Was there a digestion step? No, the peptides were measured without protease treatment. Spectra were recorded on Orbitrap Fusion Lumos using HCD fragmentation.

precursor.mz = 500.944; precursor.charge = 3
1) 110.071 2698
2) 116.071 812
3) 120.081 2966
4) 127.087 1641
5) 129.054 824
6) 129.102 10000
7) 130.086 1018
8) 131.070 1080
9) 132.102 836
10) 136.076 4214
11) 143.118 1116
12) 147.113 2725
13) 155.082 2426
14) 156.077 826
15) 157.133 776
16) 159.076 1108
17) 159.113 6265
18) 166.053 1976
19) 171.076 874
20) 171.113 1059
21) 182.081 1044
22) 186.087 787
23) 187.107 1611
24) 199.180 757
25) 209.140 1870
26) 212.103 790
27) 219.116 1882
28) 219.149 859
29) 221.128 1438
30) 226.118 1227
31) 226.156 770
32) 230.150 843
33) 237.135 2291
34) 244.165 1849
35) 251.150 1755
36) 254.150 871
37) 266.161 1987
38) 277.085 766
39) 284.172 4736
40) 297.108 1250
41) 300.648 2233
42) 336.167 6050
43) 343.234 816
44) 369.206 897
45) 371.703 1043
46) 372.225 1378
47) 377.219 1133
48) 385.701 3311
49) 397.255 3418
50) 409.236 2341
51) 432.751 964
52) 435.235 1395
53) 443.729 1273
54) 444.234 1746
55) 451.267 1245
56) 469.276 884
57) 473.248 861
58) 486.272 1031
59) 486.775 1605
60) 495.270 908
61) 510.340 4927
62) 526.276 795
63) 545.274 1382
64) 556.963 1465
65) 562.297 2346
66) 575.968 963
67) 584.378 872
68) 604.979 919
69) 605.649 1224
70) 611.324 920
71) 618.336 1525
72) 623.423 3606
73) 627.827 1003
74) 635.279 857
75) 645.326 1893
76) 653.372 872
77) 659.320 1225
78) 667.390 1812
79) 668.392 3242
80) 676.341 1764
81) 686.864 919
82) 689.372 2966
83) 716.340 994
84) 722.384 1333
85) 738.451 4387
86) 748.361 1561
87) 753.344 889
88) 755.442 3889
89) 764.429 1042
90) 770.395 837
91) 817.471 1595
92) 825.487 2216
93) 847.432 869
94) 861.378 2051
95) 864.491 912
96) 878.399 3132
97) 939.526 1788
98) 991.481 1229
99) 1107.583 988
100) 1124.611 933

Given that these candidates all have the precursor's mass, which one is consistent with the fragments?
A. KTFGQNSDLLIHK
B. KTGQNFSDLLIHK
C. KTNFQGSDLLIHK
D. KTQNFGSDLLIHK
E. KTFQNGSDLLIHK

Option A.

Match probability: 99%
Assignments: 147.113 (y1) | 284.172 (y2) | 397.255 (y3) | 510.340 (y4) | 623.423 (y5) | 738.451 (y6) | 825.487 (y7) | 939.526 (y8) | 1124.611 (y10) | 686.864 (y12++) | 230.150 (b2) | 377.219 (b3) | 562.297 (b5) | 676.341 (b6) | 878.399 (b8) | 991.481 (b9) | 129.102 (y1-H2O) | 130.086 (y1-NH3) | 266.161 (y2-H2O) | 1107.583 (y10-NH3) | 627.827 (y11-NH3++) | 545.274 (b5-NH3) | 659.320 (b6-NH3) | 861.378 (b8-NH3) | 495.270 (precursor-NH3+++) | 110.071 (imm H) | 120.081 (imm F)